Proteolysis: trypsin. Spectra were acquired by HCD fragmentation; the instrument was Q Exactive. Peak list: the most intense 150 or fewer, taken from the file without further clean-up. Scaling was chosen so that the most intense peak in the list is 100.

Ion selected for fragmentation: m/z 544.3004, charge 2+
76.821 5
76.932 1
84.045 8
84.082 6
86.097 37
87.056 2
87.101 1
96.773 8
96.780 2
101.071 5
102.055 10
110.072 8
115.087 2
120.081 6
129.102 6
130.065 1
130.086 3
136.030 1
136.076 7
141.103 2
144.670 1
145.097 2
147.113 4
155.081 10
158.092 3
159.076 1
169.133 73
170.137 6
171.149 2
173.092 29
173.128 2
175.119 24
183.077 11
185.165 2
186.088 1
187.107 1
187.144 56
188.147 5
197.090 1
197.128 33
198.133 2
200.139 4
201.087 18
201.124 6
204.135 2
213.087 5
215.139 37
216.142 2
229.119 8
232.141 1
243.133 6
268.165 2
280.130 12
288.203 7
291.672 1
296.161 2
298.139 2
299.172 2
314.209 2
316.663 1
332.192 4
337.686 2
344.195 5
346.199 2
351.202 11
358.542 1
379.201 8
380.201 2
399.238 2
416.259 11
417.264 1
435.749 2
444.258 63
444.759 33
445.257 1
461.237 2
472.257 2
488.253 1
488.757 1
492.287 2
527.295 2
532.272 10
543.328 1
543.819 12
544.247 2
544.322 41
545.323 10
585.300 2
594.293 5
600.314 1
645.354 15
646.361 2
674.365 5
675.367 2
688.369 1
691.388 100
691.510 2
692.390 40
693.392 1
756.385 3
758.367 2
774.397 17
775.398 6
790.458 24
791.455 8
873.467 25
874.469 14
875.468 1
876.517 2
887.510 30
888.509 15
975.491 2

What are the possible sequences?
TLVELAEQGK
Posterior probability: 0.90

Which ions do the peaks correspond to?
immonium E-H2O = 84.045, immonium K-NH3 = 84.082, immonium L/I = 86.097, immonium L/I isotope = 87.101, immonium Q = 101.071, immonium E = 102.055, y1-H2O = 129.102, y1-NH3 = 130.086, y1 = 147.113, y2-NH3 = 187.107, a2 = 187.144, a2 isotope = 188.147, b2-H2O = 197.128, b2-H2O isotope = 198.133, y2 = 204.135, b2 = 215.139, b2 isotope = 216.142, b3 = 314.209, y3 = 332.192, y4 = 461.237, y5 = 532.272, y6 = 645.354, y6 isotope = 646.361, y7-H2O = 756.385, y7 = 774.397, y7 isotope = 775.398, y8 = 873.467, y8 isotope = 874.469, y8 2nd isotope = 875.468

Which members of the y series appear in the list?
y1, y2, y3, y4, y5, y6, y7 and y8.

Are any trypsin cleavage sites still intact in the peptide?
No.

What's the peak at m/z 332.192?
m/z 332.192 is identified as y3, representing the last 3 residues (QGK), charge 1+.